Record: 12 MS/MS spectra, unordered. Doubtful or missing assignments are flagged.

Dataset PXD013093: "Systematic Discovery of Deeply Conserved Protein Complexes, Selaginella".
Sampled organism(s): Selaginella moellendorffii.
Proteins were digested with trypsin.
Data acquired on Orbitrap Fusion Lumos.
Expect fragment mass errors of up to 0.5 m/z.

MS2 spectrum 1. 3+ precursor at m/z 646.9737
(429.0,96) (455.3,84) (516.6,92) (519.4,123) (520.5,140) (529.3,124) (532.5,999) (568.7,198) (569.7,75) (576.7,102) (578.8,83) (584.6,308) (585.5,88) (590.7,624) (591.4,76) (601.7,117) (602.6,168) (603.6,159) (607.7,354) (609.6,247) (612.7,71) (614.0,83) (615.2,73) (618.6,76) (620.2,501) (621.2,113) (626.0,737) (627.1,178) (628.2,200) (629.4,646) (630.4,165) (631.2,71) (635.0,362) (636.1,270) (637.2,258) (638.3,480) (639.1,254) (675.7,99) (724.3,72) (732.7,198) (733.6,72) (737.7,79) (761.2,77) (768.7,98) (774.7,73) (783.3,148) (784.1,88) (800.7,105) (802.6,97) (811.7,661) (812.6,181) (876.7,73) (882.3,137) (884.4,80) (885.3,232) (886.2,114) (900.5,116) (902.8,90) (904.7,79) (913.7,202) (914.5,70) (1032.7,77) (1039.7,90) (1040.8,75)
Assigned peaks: 811.7 y15^2 | 590.7 y16^3 | 913.7 y17^2 | 732.7 y13^2 | 783.3 y14^2 | 520.5 y10^2 | 882.3 b8-H2O | 601.7 y11^2 | 900.5 b8 | 675.7 y12^2 | 1039.7 y10 | 455.3 y4 | 1040.8 y10 13C
Leading candidate: LGM[Oxidation]GTNM[Oxidation]YPSSSLLGNHK 0.99

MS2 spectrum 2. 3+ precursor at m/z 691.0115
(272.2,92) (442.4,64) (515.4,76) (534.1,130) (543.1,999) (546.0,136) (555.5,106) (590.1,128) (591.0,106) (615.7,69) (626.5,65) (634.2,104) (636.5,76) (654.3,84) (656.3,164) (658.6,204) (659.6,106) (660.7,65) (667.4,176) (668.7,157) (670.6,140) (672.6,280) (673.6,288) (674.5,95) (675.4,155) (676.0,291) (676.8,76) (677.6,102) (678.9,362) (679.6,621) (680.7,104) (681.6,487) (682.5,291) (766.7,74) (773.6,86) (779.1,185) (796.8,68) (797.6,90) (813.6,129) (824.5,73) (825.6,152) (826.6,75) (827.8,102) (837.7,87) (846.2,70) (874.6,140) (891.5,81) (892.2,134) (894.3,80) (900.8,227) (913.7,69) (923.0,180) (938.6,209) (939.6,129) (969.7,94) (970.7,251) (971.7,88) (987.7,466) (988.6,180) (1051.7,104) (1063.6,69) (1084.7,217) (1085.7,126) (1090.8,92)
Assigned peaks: 543.1 y10^2 or b12^2 | 987.7 y9 or b11 | 673.6 b7 | 900.8 b19^2 | 1084.7 b12 or y10 | 779.1 b17^2 | 874.6 b10 | 534.1 b12-H2O^2 or y10-H2O^2 | 827.8 b18-H2O^2 | 677.6 b15-H2O^2 | 674.5 b7 13C | 969.7 b11-H2O or y9-H2O | 272.2 y2 | 894.3 y18^2 | 515.4 y4
Leading candidate: INGPPPPSGGLPGTENADQPR 0.90

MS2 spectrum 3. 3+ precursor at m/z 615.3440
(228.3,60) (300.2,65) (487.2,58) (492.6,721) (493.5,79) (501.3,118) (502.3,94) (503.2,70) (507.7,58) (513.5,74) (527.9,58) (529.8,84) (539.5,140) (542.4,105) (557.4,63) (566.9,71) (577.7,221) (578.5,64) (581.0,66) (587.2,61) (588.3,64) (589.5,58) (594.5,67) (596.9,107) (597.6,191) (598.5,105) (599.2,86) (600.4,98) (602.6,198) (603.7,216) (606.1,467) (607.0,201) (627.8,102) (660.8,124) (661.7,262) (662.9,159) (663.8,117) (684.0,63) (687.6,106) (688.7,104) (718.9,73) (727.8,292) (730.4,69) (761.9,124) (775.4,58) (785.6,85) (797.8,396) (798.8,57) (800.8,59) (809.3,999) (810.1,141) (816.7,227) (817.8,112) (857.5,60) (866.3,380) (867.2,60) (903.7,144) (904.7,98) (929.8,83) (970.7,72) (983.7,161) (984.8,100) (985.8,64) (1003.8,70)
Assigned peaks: 809.3 y14^2 | 866.3 y15^2 | 727.8 y13^2 | 577.7 y10^2 or y15^3 | 501.3 y4 | 542.4 y9^2 | 627.8 y11^2 | 785.6 b14^2 | 228.3 b2
Leading candidate: INYEAVAELKDPLIQK 0.99

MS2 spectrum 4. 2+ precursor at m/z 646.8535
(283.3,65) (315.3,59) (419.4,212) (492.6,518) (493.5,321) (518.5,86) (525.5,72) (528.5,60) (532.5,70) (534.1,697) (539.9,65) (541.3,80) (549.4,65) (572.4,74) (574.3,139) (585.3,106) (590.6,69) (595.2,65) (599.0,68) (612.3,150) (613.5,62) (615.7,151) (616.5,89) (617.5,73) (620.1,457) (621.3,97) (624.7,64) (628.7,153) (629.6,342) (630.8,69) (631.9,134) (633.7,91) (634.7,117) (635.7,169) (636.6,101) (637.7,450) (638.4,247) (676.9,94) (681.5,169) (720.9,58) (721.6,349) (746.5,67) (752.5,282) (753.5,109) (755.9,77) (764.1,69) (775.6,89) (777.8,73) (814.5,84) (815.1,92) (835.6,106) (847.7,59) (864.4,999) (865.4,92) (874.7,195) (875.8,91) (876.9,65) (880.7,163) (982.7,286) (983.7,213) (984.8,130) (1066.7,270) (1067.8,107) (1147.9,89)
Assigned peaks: 534.1 y9^2 | 637.7 precursor-H2O^2 | 752.5 y7 | 1066.7 y9 | 419.4 y4 | 874.7 b7 | 681.5 y6 | 880.7 y8 | 612.3 b5 | 753.5 y7 13C | 1067.8 y9 13C | 875.8 b7 13C | 775.6 b6 | 518.5 y5 | 541.3 b4 | 590.6 y10^2 | 613.5 b5 13C | 315.3 y3-NH3
Leading candidate: LLWQAYVSANK 0.99

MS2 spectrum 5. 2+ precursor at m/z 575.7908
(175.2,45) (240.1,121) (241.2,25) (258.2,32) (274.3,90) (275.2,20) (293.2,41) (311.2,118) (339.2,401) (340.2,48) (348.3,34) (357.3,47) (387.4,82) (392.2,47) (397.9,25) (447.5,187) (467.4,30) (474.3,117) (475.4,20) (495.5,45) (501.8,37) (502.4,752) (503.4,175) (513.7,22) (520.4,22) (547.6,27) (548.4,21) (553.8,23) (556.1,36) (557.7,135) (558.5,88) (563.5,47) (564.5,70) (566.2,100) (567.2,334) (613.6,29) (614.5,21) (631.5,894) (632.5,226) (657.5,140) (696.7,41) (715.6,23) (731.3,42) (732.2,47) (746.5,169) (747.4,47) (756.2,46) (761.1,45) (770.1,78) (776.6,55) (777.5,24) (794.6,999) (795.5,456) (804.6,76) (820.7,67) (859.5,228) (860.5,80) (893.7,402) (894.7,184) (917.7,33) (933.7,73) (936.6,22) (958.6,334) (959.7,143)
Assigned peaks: 794.6 y6 | 631.5 y5 | 502.4 y4 | 795.5 y6 13C | 893.7 y7 | 339.2 b3-H2O | 567.2 precursor-H2O^2 | 958.6 b8-H2O | 859.5 b7-H2O | 632.5 y5 13C | 447.5 y7^2 | 894.7 y7 13C | 746.5 b6-H2O | 959.7 b8-H2O 13C | 240.1 b2-H2O | 274.3 y2 | 387.4 y3 | 776.6 y6-H2O | 357.3 b3 | 175.2 y1 | 258.2 b2 | 613.6 y5-H2O | 520.4 b4
Leading candidate: EQVYEDLVR 0.99

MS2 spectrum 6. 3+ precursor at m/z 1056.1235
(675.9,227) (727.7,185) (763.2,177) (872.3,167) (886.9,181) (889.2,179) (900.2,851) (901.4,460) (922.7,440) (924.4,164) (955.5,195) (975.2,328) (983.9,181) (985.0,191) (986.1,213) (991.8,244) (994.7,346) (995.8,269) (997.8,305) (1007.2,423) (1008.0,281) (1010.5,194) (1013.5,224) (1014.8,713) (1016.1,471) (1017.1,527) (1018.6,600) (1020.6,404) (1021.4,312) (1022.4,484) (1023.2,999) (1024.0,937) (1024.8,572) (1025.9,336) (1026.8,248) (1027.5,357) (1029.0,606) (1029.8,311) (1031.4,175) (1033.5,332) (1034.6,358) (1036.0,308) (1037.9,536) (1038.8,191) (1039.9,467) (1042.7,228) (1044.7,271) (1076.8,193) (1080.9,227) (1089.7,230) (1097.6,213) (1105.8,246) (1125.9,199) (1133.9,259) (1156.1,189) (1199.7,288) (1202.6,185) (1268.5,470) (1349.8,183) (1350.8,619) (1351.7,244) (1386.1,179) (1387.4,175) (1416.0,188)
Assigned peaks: 900.2 b20-H2O^2 | 1350.8 y12 | 922.7 y8 | 1199.7 b13 | 1133.9 y22^2 | 1351.7 y12 13C | 675.9 y12^2 | 1076.8 y21^2
Leading candidate: SEGDDPSAAANPSATTAATTPTTEAPM[Oxidation]EEDSK 0.60

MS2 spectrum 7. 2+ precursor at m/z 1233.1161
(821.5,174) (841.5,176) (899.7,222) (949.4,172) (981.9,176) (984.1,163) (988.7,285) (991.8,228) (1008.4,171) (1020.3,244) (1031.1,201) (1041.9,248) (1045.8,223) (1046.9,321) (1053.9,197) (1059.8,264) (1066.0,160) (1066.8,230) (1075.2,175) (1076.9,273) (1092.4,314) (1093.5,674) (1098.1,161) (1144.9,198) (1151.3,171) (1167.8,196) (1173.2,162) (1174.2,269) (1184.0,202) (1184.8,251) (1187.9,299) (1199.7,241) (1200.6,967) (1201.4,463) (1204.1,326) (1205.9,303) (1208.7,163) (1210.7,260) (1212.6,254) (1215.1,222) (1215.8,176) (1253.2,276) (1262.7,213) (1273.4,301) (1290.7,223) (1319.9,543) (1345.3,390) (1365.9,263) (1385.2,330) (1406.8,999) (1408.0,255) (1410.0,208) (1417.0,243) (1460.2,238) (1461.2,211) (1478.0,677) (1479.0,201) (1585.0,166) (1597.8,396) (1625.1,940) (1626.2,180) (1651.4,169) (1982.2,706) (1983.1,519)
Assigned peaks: 1406.8 y14 | 1625.1 y16 | 1982.2 y19 | 1478.0 y15 | 1319.9 y13 | 1983.1 y19 13C | 1204.1 b11 | 1046.9 y10 | 988.7 b8 | 1059.8 b9 | 1041.9 b9-H2O | 991.8 y19^2 | 899.7 y9 | 1262.7 y12 | 1479.0 y15 13C | 1626.2 y16 13C | 841.5 b7
Leading candidate: ELQLPFIFASGSEFGDSEIPGPK 0.90

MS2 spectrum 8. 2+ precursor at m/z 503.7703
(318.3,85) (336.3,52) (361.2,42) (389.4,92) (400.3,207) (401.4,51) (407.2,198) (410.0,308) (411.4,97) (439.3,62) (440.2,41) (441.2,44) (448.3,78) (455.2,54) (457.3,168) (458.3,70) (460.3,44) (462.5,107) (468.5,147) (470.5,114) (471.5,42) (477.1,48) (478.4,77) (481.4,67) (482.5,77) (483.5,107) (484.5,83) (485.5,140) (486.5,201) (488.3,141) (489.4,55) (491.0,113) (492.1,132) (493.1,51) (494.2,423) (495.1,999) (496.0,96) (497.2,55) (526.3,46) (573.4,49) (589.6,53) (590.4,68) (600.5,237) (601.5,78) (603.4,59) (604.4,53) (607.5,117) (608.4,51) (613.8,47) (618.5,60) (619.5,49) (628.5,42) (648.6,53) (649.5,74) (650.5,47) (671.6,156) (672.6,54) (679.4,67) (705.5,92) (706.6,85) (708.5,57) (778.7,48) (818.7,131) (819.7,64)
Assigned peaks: 495.1 precursor-H2O^2 | 410.0 y8^2 | 600.5 y6 | 400.3 y4 | 407.2 b4 | 671.6 y7 | 488.3 b5-H2O | 818.7 y8 | 607.5 b6 | 389.4 b4-H2O | 318.3 b3-H2O | 601.5 y6 13C | 819.7 y8 13C | 489.4 b5-H2O 13C | 672.6 y7 13C | 336.3 b3 | 401.4 y4 13C | 608.4 b6 13C
Leading candidate: STFAVTPGAR 0.99

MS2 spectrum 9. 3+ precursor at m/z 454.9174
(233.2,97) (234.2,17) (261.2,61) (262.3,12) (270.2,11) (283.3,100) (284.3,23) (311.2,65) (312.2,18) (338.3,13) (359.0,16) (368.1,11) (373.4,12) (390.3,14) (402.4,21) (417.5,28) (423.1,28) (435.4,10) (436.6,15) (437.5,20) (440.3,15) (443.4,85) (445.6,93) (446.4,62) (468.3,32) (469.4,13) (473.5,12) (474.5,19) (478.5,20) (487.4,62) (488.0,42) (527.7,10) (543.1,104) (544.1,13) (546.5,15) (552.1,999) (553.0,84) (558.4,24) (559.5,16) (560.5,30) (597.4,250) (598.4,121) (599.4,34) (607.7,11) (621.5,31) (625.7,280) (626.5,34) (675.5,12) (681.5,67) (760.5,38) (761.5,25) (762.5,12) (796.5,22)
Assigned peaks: 552.1 y10^2 | 625.7 y11^2 | 543.1 y10-H2O^2 or y10-NH3^2 | 233.2 a2 | 261.2 b2 | 558.4 y5
Leading candidate: LFEEQSAAALKR 0.99

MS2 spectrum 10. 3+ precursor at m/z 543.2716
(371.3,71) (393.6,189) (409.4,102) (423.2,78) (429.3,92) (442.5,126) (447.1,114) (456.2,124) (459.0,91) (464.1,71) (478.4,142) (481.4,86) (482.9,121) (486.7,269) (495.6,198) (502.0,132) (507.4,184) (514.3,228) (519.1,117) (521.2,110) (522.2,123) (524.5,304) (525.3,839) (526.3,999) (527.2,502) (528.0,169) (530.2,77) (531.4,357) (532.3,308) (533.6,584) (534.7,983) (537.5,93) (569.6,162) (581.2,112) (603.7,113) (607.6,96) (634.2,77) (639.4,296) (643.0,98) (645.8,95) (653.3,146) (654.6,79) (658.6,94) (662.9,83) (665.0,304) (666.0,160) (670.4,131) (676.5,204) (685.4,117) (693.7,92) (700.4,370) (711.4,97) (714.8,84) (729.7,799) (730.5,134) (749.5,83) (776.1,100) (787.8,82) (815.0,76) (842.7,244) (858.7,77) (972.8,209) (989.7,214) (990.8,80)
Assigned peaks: 526.3 y4 | 534.7 y9^2 | 729.7 y12^2 | 665.0 y11^2 | 639.4 y5 | 842.7 b8 | 989.7 b9 | 495.6 b9^2 | 658.6 b6 | 429.3 y7^2 | 990.8 b9 13C
Leading candidate: GIENFPLAFIGM[Oxidation]M[Oxidation]R 0.95

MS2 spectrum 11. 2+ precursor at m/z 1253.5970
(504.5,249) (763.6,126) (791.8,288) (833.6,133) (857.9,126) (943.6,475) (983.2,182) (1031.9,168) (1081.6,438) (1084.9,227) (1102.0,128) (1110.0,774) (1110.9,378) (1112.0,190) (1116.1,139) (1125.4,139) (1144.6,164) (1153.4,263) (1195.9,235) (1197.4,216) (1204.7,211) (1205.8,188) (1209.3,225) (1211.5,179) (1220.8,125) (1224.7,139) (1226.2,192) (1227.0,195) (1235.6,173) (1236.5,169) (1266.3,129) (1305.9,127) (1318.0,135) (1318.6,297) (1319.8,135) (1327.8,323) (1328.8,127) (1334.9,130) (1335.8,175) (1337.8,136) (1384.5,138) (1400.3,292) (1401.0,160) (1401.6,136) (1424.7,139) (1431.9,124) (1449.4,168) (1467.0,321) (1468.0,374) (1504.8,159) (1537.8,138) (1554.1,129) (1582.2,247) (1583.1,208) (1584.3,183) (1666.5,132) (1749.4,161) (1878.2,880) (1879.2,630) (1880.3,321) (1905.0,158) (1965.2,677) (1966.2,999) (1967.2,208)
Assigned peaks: 1966.2 y17 13C | 1878.2 y16 | 1965.2 y17 | 1879.2 y16 13C | 1467.0 y12 | 1153.4 y20^2 | 504.5 y4 | 1204.7 y10 | 1205.8 y10 13C | 983.2 y17^2 | 1319.8 y11 | 833.6 y7 | 1431.9 b13
Leading candidate: SNLNISPDAQFDEEIETVIEDK 0.90

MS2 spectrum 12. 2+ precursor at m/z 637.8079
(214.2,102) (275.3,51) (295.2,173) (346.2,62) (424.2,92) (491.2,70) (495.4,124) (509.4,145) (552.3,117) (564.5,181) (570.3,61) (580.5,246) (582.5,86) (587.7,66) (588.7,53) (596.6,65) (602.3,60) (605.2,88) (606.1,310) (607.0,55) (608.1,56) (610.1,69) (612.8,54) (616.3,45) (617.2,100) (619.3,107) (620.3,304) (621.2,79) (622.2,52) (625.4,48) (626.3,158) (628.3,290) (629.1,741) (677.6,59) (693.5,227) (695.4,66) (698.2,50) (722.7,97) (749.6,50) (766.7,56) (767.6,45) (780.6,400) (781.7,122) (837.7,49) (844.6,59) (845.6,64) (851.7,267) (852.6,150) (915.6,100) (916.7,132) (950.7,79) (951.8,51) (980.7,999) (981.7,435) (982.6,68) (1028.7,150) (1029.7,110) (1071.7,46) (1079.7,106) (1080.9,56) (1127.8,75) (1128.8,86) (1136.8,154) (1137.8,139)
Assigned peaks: 980.7 y10 | 629.1 precursor-H2O^2 | 981.7 y10 13C | 780.6 y8 | 851.7 y9 | 580.5 y6 | 693.5 y7 | 564.5 y11^2 | 295.2 b2 | 852.6 y9 13C | 509.4 y5 | 495.4 b4 | 781.7 y8 13C | 424.2 b3 | 1128.8 b11 | 582.5 b5 | 695.4 b6 | 346.2 y4 | 677.6 b6-H2O | 275.3 y3 | 1071.7 b10
Leading candidate: FM[Oxidation]EASLAYAAGK 0.99